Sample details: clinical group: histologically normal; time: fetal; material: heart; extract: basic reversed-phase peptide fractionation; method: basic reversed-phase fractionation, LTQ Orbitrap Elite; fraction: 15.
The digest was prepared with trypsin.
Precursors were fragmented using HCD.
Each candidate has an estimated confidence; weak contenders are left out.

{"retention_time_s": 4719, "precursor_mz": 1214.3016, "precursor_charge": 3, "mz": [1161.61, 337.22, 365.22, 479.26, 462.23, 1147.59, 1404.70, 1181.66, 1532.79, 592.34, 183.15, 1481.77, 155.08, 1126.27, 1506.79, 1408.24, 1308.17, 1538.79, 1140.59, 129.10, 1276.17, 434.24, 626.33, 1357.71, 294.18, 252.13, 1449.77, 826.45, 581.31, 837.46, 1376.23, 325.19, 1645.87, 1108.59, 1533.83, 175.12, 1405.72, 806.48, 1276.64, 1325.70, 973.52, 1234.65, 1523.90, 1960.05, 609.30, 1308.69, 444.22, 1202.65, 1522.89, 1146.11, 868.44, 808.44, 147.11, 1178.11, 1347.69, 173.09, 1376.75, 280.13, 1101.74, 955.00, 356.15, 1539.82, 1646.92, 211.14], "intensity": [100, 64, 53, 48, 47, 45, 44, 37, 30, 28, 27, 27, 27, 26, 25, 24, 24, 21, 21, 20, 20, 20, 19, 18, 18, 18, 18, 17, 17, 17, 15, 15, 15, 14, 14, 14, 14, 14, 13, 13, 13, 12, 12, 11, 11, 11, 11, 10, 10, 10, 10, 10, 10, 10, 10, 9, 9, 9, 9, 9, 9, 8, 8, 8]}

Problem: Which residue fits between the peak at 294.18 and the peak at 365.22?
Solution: The separation is 71.04, consistent with alanine (A) at residue mass 71.04.

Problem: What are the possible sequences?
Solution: EAPGPINFTVFLTM(ox)FGEKLKGADPEETILNAFK (0.90)

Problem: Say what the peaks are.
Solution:
129.10  y1-H2O
147.11  y1
155.08  int PG
173.09  a2
183.15  int PI-CO
211.14  int PI
252.13  int PGP
280.13  b3-H2O
294.18  y2
325.19  int PIN
356.15  int PEE
365.22  y3
462.23  y4-NH3
479.26  y4
581.31  y10(2+)
592.34  y5
626.33  int PGPINF
806.48  y7
1147.59  b21(2+)
1161.61  y10
1276.17  y23-CH4SO(2+)
1276.64  y11
1308.17  y23(2+)
1325.70  y24-CH4SO(2+)
1347.69  y12
1357.71  y24(2+)
1376.23  y25-CH4SO(2+)
1404.70  y13
1408.24  y25(2+)
1449.77  y26-CH4SO(2+)
1481.77  y26(2+)
1506.79  y27-CH4SO(2+)
1532.79  y14
1538.79  y27(2+)
1645.87  y15
1960.05  y18